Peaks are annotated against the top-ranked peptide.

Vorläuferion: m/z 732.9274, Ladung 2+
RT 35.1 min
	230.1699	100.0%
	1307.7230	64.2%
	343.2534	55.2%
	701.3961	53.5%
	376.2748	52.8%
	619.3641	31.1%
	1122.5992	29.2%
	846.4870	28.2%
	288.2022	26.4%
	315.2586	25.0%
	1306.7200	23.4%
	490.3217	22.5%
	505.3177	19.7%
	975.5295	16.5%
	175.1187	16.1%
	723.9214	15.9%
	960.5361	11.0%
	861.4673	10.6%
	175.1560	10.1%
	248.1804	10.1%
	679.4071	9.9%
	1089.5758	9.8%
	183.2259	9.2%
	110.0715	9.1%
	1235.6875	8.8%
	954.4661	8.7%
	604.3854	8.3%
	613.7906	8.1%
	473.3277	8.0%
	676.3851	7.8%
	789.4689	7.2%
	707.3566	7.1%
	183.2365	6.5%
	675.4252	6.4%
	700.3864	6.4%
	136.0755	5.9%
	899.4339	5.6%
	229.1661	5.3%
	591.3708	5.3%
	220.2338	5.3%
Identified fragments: y1 at 376.2748; y2 at 505.3177; y3 at 604.3854; y4 at 675.4252; y6 at 789.4689; y7 at 846.4870; y8 at 975.5295; y9 at 1122.5992; b1 at 343.2534; b2 at 490.3217; b3 at 619.3641; b4 at 676.3851; b7 at 861.4673; b8 at 960.5361; b9 at 1089.5758; a1 at 315.2586; a3 at 591.3708; precursor-H2O++ at 723.9214; whole tag at 230.1699
Peptide candidates: {"(+229.16)-LFEGGGAVEK(+229.16)": 0.99}
Mass error: +0.9 ppm
Bonds covered: 8 of 9
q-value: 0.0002
Protein: STAS domain-containing protein (DQK91_17855, A0A6P1ZG40)
Residues: 94-103
Protein's organism: Oceanidesulfovibrio marinus
Observed mass: 1463.840 Da
Order taken from the database: none

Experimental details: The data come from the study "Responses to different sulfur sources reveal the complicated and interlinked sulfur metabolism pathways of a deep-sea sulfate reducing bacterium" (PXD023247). The sample analysed here came from Oceanidesulfovibrio marinus. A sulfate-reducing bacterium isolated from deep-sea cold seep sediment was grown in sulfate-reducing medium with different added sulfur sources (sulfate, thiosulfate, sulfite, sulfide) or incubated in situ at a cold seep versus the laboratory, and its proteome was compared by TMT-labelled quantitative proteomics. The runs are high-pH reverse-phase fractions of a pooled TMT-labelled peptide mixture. Sample conditions: run type: fraction series; strain: CS1; material: cells. Proteins were digested with trypsin. Spectra were acquired by HCD fragmentation; the instrument was Q Exactive Plus.